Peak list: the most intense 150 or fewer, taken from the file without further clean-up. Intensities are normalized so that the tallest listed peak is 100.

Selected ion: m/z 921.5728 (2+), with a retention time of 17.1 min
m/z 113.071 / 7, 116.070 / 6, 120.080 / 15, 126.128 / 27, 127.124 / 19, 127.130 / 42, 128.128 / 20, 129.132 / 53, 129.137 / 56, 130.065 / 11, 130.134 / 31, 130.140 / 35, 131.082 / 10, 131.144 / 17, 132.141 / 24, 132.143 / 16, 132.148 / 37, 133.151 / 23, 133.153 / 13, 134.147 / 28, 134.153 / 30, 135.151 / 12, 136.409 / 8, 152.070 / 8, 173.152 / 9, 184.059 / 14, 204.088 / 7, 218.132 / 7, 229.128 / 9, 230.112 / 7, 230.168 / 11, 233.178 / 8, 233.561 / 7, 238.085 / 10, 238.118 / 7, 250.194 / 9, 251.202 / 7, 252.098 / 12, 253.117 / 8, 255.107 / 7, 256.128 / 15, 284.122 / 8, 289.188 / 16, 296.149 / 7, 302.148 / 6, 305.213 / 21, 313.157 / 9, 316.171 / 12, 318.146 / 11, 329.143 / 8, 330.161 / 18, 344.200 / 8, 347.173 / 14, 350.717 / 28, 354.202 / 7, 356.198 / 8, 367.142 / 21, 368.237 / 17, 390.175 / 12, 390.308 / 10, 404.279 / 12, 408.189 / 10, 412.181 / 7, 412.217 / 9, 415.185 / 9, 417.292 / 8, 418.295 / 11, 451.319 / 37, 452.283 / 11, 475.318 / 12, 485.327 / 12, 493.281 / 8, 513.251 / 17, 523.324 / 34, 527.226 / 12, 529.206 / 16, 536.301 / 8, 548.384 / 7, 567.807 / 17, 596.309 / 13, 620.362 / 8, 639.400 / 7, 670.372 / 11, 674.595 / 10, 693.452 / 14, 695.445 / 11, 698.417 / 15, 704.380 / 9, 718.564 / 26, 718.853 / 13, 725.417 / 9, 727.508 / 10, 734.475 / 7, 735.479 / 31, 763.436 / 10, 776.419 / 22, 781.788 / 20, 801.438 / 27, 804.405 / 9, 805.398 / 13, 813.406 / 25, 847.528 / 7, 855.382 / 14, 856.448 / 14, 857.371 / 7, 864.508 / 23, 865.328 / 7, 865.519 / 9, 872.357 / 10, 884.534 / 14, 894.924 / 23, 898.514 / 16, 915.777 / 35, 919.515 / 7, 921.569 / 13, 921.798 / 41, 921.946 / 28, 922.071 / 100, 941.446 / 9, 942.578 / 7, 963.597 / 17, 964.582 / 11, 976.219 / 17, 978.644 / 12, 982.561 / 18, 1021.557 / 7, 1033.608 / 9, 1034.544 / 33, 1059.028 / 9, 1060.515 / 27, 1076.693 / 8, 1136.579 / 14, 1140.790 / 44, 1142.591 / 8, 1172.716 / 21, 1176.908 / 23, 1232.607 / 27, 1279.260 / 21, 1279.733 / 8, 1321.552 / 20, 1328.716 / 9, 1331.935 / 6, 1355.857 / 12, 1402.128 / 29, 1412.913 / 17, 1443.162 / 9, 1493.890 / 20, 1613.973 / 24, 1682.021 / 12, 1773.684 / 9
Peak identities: 451.319 (y1 +K(tmtpro)), 695.445 (y3 +MI), 978.644 (y6 +VIA), 452.283 (b1 +(tmtpro)-F), 523.324 (b2 +A), 735.479 (b4 +LV), 864.508 (b5 +E), 963.597 (b6 +V), 1076.693 (b7 +I), 120.080 (imm F), 305.213 (cleaved tag), 126.128 (reporter), 127.124 (reporter), 127.130 (reporter), 128.128 (reporter), 129.132 (reporter), 129.137 (reporter), 130.134 (reporter), 130.140 (reporter), 131.144 (reporter), 132.141 (reporter), 132.143 (reporter), 132.148 (reporter), 133.151 (reporter), 133.153 (reporter), 134.147 (reporter), 134.153 (reporter), 135.151 (reporter), 865.519 (b5 13C)
Interpretation: (tmtpro)-FALVEVIAMIK(tmtpro) 0.90
Modified residues: a TMTpro tag on the N-terminus and a TMTpro tag on K11; Elemental formula: C75[13C]14H150N14[15N]4O20S; Explained intensity: 30%; Backbone bonds with an ion: 8 of 10; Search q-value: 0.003; Order not fixed by the main ion series: L3-V4, M9-I10

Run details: The sample analysed here came from Homo sapiens. Conditions of this sample: run type: fraction series; material: spinal cord tissue; extract: high-pH reversed-phase peptide fraction; fraction: 55. The peptides come from proteins digested with trypsin. Mass spectrometer: Orbitrap Astral. Fragmentation method: HCD.